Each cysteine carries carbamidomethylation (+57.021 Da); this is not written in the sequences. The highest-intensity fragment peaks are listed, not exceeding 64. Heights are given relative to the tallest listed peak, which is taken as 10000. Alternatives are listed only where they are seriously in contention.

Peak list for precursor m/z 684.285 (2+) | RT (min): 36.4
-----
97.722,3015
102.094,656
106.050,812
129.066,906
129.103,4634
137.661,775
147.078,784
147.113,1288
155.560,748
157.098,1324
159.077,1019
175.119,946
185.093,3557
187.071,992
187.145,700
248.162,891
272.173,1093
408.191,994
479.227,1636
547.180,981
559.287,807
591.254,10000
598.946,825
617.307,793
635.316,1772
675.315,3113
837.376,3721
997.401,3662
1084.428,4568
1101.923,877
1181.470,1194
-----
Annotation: 147.113 y1 +K; 248.162 y2 +T; 408.191 y3 +C; 479.227 y4 +A; 635.316 y6 +GV; 837.376 y8 +SD; 997.401 y9 +C; 1084.428 y10 +S; 1181.470 y11 +P; 591.254 y11++; 187.071 b2 +DA; 129.103 y1-H2O; 617.307 y6-H2O; 159.077 a2; 157.098 internal GV; 185.093 internal PS; 547.180 internal PSCSD
Match: DAPSCSDGVACTK
Chance of being right: 99%
PTMs: only the fixed ones | Chemical formula: C52H86N16O23S2 | Monoisotopic mass: 1366.5493 Da | Share of listed intensity explained: 73% | Cleavages seen: 9 of 12 | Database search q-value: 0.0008 | Source protein: Uncharacterized protein (NEMVEDRAFT_v1g211848, A7SGB4) | Organism: Nematostella vectensis | Measured neutral mass: 1366.555 Da

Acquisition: The sample derives from Nematostella vectensis. Conditions of this sample: material: whole polyps (3 females pooled); strain: North Carolina population; treatment: control (20 °C, normal conditions). For digestion, trypsin was used. Peptides were fragmented with HCD and the spectra were recorded on Q Exactive.